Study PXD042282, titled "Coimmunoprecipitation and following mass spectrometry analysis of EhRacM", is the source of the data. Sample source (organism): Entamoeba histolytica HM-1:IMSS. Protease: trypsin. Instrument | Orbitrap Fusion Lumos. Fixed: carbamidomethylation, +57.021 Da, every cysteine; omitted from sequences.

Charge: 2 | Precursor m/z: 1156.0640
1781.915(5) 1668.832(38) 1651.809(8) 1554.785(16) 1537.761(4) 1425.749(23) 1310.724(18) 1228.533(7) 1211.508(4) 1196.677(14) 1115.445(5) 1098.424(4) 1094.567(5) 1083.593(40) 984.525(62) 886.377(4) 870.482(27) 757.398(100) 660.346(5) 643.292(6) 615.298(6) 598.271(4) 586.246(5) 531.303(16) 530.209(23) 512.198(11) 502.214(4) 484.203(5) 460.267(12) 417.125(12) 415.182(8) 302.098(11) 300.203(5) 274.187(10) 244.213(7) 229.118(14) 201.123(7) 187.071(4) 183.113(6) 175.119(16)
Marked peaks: 175.119 -> y1; 187.071 -> internal-DA; 201.123 -> a2; 229.118 -> b2; 274.187 -> y2; 302.098 -> internal-DAD; 415.182 -> b4; 417.125 -> internal-DADD; 460.267 -> y3; 502.214 -> a5; 512.198 -> b5-H2O; 530.209 -> b5; 531.303 -> y4; 615.298 -> a6; 643.292 -> b6; 660.346 -> y5; 757.398 -> y6; 870.482 -> y7; 886.377 -> b8; 984.525 -> y8; 1083.593 -> y9; 1098.424 -> b10-NH3; 1115.445 -> b10; 1196.677 -> y10; 1211.508 -> b11-NH3; 1228.533 -> b11; 1310.724 -> y11; 1425.749 -> y12; 1537.761 -> y13-NH3; 1554.785 -> y13; 1668.832 -> y14; 1781.915 -> y15
Leading candidate: LDADDINEDNLVNLPEAWVR
Assignment confidence: very strong
Bonds covered: 17 of 19
Protein's organism: Entamoeba histolytica
Measured neutral mass: 2310.113 Da
Order taken from the database: L1-D2, A3-D4